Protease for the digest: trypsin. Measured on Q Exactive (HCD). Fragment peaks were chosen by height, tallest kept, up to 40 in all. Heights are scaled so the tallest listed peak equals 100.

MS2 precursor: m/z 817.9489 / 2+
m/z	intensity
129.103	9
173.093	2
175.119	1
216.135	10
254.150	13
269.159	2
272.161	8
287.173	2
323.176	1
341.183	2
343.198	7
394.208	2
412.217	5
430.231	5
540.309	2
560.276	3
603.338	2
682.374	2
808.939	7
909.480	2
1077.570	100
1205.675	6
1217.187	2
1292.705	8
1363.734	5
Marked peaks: y1 +R at 175.119; y8 at 909.480; y10 +PA at 1077.570; y11 +K at 1205.675; y11^2 at 603.338; y12 +S at 1292.705; y13 +A at 1363.734; y13^2 at 682.374; b2 +AT at 173.093; b3 +V at 272.161; b4 +A at 343.198; b5 +S at 430.231; b3-18 at 254.150; b5-18 at 412.217; b6-18 at 540.309; parent-18^2 at 808.939; SK internal at 216.135; ASK-18 internal at 269.159; ASK internal at 287.173
Possible identities:
  ATVASKPANTTTAVFR	good
PTMs: none | Molecular formula: C71H119N21O23 | Error: +2.7 ppm | Matched intensity: 91% | Observed mass: 1633.883 Da